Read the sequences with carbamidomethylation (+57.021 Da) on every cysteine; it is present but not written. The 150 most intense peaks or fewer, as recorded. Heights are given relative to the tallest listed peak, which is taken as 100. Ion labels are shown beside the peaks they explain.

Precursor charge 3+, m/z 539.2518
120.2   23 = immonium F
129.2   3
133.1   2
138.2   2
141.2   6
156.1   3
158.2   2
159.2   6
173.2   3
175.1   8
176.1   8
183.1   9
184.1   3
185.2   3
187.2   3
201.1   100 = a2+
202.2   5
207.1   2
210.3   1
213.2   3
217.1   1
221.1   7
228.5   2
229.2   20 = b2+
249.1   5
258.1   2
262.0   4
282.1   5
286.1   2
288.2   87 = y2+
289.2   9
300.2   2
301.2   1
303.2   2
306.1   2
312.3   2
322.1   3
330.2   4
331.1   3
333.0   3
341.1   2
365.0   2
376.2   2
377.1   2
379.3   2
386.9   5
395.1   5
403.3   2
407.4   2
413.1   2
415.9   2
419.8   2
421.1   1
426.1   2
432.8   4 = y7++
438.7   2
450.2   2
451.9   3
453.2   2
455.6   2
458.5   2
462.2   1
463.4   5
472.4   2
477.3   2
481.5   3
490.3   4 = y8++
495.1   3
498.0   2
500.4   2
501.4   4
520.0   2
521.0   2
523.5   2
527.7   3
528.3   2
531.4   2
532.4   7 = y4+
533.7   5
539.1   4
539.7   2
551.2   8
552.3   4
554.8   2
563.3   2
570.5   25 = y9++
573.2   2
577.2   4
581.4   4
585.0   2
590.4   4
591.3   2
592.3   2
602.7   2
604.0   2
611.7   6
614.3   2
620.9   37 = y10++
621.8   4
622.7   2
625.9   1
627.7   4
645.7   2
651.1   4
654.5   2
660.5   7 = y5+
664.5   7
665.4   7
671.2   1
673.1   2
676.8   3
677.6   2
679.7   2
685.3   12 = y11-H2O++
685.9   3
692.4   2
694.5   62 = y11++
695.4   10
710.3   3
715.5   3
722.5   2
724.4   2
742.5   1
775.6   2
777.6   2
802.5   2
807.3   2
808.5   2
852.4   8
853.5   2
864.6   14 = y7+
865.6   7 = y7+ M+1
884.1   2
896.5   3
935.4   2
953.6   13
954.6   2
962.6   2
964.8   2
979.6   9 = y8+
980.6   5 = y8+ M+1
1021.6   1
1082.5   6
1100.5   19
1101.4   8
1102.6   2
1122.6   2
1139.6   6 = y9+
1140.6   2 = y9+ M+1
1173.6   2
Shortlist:
  DLFTCDGFKEDIR - near certain
Monoisotopic mass: 1614.7348 Da | Cleavages seen: 8 of 12 | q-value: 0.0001

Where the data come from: This sample is of Methylorubrum extorquens PA1 origin. Experimental condition: strain: PA1; material: bacterial cells; setting: in planta (Arabidopsis thaliana phyllosphere). Digestion of the proteins employed trypsin. Recorded with HCD fragmentation (instrument: Orbitrap Fusion). Fragment m/z values are accurate only to about 0.5.